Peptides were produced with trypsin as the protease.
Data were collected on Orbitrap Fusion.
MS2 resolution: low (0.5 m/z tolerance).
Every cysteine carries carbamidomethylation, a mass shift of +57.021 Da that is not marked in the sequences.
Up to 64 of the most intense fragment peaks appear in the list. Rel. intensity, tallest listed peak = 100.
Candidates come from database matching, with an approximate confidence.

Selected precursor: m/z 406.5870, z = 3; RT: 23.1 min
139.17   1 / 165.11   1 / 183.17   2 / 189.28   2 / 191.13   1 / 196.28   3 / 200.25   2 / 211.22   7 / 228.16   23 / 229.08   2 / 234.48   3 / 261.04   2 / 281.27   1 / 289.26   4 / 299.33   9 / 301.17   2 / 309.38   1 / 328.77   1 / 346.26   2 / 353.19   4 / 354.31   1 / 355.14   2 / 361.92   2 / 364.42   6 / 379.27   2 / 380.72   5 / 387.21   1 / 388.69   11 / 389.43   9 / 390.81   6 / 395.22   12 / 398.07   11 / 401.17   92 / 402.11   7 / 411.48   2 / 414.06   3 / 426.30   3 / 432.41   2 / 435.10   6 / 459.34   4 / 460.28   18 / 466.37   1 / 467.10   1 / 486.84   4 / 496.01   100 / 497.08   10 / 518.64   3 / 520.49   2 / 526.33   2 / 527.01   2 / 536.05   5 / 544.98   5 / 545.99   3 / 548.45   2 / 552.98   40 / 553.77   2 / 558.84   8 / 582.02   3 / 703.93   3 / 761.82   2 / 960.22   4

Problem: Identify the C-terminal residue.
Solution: Lysine, K.

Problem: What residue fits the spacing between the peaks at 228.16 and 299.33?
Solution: The gap equals 71.17 and corresponds to alanine (A), which has a residue mass of 71.04.

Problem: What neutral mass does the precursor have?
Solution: Take the m/z, subtract 1.00728, multiply what remains by 3, and you get 1216.739 Da.

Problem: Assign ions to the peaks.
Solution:
200.25 → a2
211.22 → b2-NH3
228.16 → b2
299.33 → b3
398.07 → b4
459.34 → b8^2+
460.28 → y8^2+
496.01 → y9^2+
552.98 → y10^2+

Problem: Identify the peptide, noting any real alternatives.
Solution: LNAVLLHRPGK, confident

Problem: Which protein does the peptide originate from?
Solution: Arginine deiminase (arcA, A0AAC9W1L8), residues 15 to 25.

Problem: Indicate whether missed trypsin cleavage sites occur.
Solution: No, none.

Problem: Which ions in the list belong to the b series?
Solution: b2, b3, b4 and b8.

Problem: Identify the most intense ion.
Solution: m/z 496.01 is labelled y9^2+, which refers to the last 9 residues (AVLLHRPGK), charge 2+.